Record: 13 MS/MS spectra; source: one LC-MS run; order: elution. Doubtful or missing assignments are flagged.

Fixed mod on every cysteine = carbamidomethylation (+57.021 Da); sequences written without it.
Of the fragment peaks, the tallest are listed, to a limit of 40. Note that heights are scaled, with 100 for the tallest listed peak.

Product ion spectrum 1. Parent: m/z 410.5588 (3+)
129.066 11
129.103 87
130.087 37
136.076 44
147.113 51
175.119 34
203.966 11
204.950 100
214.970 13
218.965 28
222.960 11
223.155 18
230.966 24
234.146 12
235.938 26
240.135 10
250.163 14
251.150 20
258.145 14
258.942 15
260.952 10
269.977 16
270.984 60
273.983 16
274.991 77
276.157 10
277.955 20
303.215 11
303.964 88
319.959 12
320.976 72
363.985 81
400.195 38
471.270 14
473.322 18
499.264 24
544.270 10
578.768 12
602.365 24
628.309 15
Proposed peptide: RENVEEAVKR (confidence 90%)
Calculated mass: 1228.6524 Da; Explained intensity: 15%
Peak identities: b3 = 400.195 | y1 = 175.119 | b4 = 499.264 | y5 = 602.365 | y4 = 473.322 | b5 = 628.309 | a4 = 471.270 | y2 = 303.215

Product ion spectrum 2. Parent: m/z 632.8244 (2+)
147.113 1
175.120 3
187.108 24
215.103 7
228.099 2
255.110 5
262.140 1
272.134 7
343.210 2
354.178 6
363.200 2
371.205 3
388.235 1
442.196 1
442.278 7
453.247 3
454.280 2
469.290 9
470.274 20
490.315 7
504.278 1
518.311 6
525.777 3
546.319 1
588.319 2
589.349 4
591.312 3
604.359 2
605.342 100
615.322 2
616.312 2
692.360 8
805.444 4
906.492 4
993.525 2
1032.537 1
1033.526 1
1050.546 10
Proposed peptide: DVGSTITSNKDK (confidence 99%)
Calculated mass: 1263.6307 Da; Explained intensity: 28%
Peak identities: a2 = 187.108 | y10 = 1050.546 | y6 = 692.360 | b2 = 215.103 | y7 = 805.444 | y8 = 906.492 | y10++ = 525.777 | y5 = 591.312 | y9 = 993.525 | y1 = 147.113 | y10-NH3 = 1033.526 | b5-H2O = 442.196 | y10-H2O = 1032.537 | y2 = 262.140 | y4 = 504.278

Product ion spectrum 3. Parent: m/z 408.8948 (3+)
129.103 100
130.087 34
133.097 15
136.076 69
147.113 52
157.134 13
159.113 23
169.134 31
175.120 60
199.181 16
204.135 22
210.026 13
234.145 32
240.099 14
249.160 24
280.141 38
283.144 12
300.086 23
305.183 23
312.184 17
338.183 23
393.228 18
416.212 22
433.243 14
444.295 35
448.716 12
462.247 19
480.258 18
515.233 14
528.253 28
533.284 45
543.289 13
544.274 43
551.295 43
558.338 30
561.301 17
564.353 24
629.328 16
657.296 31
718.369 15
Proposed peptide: AAHISALQQASK (confidence 99%)
Calculated mass: 1223.6622 Da; Explained intensity: 50%
Peak identities: y1-H2O = 129.103 | y1 = 147.113 | b6-H2O = 533.284 | y5-NH3 = 544.274 | b6 = 551.295 | b3 = 280.141 | y1-NH3 = 130.087 | y2 = 234.145 | y3 = 305.183 | int HIS = 338.183 | y4-NH3 = 416.212 | b5-H2O = 462.247 | b5 = 480.258 | b4 = 393.228 | y5 = 561.301 | y4 = 433.243 | y5-H2O = 543.289

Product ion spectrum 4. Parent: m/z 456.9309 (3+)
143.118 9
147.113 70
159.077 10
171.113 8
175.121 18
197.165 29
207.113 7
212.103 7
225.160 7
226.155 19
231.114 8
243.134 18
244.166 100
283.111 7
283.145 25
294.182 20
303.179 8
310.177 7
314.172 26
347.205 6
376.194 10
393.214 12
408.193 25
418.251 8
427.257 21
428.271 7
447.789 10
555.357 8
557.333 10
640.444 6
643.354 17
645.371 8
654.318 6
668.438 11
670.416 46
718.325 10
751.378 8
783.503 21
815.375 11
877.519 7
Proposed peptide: none found

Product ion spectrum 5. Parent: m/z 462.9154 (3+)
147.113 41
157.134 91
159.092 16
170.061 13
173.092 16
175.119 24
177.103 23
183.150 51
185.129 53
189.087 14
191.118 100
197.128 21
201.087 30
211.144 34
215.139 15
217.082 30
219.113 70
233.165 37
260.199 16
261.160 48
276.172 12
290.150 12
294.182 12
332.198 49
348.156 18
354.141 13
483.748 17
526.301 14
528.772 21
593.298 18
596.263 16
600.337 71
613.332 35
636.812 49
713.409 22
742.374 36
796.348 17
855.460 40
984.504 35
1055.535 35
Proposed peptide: LAFAELESHELK (confidence 99%)
Calculated mass: 1385.7191 Da; Explained intensity: 41%
Peak identities: a2 = 157.134 | b2 = 185.129 | b3 = 332.198 | y1 = 147.113 | y7 = 855.460 | y6 = 742.374 | y9 = 1055.535 | y8 = 984.504 | y5 = 613.332 | y10-NH3++ = 593.298 | int FAE = 348.156 | y8-H2O++ = 483.748 | y2 = 260.199 | y4 = 526.301 | int ESH = 354.141 | int AFA = 290.150

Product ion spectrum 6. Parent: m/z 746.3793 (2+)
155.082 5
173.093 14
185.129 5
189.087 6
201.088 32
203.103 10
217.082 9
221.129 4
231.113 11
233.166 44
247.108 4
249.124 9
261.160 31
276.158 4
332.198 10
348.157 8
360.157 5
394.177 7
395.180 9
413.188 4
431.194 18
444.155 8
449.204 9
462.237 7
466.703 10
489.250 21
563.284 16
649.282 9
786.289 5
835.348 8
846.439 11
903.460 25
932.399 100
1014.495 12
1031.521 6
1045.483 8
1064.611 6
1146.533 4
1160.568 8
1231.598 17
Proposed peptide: FLAEQGPSVTWEK (confidence 99%)
Calculated mass: 1490.7405 Da; Explained intensity: 35%
Peak identities: a2 = 233.166 | b2 = 261.160 | y8 = 903.460 | y11 = 1231.598 | y4 = 563.284 | y9-NH3 = 1014.495 | y7 = 846.439 | b3 = 332.198 | y10 = 1160.568 | y3 = 462.237 | y9 = 1031.521 | y2 = 276.158

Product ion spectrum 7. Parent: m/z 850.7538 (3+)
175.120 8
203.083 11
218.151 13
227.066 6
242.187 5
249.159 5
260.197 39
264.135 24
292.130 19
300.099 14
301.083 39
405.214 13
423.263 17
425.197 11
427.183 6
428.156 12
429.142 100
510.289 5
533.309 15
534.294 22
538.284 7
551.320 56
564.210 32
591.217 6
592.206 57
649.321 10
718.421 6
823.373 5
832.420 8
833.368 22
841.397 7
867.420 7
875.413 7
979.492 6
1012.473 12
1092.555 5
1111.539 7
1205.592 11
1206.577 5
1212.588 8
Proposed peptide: MGVHIQNSPFNITVHEQEVGDAK (confidence 90%)
Calculated mass: 2549.2333 Da; Explained intensity: 13%
Peak identities: y2 = 218.151 | y9 = 1012.473 | b4 = 425.197 | b6-NH3 = 649.321 | y11 = 1212.588 | b10 = 1111.539 | b8 = 867.420 | b5 = 538.284 | y8 = 875.413 | a5 = 510.289

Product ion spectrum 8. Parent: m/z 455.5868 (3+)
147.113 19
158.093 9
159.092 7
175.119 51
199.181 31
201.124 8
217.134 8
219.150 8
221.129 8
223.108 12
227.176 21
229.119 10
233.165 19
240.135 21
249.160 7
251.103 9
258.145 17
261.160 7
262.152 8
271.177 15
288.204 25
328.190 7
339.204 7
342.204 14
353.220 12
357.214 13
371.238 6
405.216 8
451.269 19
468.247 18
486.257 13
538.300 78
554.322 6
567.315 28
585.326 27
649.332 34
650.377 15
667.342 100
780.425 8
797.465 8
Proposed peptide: EKIDVIESYLR (confidence 99%)
Calculated mass: 1363.7347 Da; Explained intensity: 74%
Peak identities: y5 = 667.342 | y4 = 538.300 | y1 = 175.119 | y5-H2O = 649.332 | b5-H2O = 567.315 | b5 = 585.326 | y2 = 288.204 | b2-H2O = 240.135 | y3 = 451.269 | b4-H2O = 468.247 | b2 = 258.145 | y2-NH3 = 271.177 | int VIE = 342.204 | b4 = 486.257 | int KID = 357.214 | int SY-CO = 223.108 | b3-H2O = 353.220 | int ID = 229.119 | y1-NH3 = 158.093 | int SY = 251.103 | int ID-CO = 201.124 | y6 = 780.425 | int IDV = 328.190

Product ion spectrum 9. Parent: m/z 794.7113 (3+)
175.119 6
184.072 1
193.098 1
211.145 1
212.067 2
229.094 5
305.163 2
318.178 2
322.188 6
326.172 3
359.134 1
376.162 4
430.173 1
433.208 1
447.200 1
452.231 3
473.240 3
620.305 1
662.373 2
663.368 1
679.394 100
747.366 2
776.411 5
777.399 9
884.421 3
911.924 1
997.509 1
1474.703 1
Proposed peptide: NNFALGYQSGDFALHTNVDNGK (confidence 90%)
Calculated mass: 2381.1036 Da; Explained intensity: 15%
Peak identities: b2 = 229.094 | b3 = 376.162 | y8 = 884.421 | b2-NH3 = 212.067 | y3 = 318.178 | y7 = 747.366 | b4 = 447.200 | y14 = 1474.703 | b3-NH3 = 359.134 | y9 = 997.509 | b4-NH3 = 430.173 | y17++ = 911.924 | y4 = 433.208

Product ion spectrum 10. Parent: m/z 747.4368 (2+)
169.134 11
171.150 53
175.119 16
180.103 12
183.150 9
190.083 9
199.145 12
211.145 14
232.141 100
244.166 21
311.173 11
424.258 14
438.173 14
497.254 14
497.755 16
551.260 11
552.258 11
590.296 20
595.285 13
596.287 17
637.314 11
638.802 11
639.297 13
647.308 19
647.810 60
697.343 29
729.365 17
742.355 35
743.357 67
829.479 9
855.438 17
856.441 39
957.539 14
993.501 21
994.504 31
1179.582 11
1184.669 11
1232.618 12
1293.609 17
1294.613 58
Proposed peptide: LPVNIQTVVASQPK (confidence 90%)
Calculated mass: 1492.8613 Da; Explained intensity: 10%
Peak identities: y2 = 244.166 | y9 = 957.539 | b4 = 424.258 | b2 = 211.145 | y11 = 1184.669 | a2 = 183.150 | y8 = 829.479

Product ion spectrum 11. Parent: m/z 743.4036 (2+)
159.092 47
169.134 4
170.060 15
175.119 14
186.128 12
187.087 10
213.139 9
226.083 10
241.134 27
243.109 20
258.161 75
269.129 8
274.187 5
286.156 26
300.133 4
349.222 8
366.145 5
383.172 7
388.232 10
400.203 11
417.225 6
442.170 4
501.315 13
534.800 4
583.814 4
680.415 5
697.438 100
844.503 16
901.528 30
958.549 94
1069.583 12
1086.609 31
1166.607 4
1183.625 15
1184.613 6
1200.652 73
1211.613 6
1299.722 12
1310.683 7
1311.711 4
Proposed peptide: WVNQGGFPVLNVR (confidence 99%)
Calculated mass: 1484.7888 Da; Explained intensity: 81%
Peak identities: y6 = 697.438 | y9 = 958.549 | a2 = 258.161 | y11 = 1200.652 | imm(W) = 159.092 | y10 = 1086.609 | y8 = 901.528 | b2 = 286.156 | int NQ = 243.109 | y7 = 844.503 | y11-NH3 = 1183.625 | y1 = 175.119 | y4 = 501.315 | y12 = 1299.722 | y10-NH3 = 1069.583 | b3 = 400.203 | y3 = 388.232 | y6++ = 349.222 | b3-NH3 = 383.172 | y2 = 274.187 | y6-NH3 = 680.415 | int NQG = 300.133

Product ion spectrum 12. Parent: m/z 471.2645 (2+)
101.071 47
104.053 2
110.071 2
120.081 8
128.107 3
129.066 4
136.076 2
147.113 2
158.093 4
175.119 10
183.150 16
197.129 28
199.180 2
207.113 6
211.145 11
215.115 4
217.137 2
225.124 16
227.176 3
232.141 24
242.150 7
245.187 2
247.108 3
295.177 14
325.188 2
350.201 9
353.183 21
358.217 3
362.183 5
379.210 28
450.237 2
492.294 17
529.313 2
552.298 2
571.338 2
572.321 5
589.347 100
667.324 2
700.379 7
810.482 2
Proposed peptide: (pyro)-QLQPLFGR (confidence 99%)
Calculated mass: 940.5131 Da; Explained intensity: 89%
Peak identities: y5 = 589.347 | imm(Q) = 101.071 | y3 = 379.210 | a2 = 197.129 | y2 = 232.141 | b3 = 353.183 | y4 = 492.294 | int PL-CO = 183.150 | b2 = 225.124 | y5++ = 295.177 | int PL = 211.145 | y1 = 175.119 | imm(F) = 120.081 | int LQ = 242.150 | y6-NH3 = 700.379 | b2-H2O = 207.113 | y3-NH3 = 362.183 | y5-NH3 = 572.321 | y2-NH3 = 215.115 | y1-NH3 = 158.093 | b4 = 450.237 | a3 = 325.188

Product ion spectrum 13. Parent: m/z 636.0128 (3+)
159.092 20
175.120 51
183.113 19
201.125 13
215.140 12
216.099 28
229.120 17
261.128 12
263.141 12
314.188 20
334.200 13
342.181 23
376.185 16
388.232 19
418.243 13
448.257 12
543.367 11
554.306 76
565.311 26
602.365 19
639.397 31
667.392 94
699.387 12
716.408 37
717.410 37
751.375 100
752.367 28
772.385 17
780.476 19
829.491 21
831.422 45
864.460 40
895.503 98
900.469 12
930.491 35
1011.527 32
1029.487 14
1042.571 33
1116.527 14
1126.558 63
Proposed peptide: RPVSNLIDFLDAFKDR (confidence 99%)
Calculated mass: 1905.0108 Da; Explained intensity: 61%
Peak identities: y6 = 751.375 | b8 = 895.503 | b6 = 667.392 | b5 = 554.306 | y9 = 1126.558 | y1 = 175.120 | y7 = 864.460 | b9 = 1042.571 | y8 = 1011.527 | a6 = 639.397 | y4 = 565.311 | b7 = 780.476 | int ID = 229.120 | int IDF = 376.185 | int ID-CO = 201.125 | y3 = 418.243 | b6++ = 334.200 | b8++ = 448.257

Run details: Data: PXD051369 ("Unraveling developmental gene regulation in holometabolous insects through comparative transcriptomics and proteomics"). The sample material stems from Bombyx mori. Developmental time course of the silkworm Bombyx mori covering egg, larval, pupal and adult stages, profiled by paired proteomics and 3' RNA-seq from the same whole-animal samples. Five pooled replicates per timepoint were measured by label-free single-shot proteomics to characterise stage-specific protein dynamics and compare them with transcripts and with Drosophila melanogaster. Experimental condition: material: whole animal; time: pupa, day 3 post-pupation; stage: pupa. Digestion enzyme: trypsin. The spectra come from Orbitrap Exploris 480, and fragmentation was by HCD.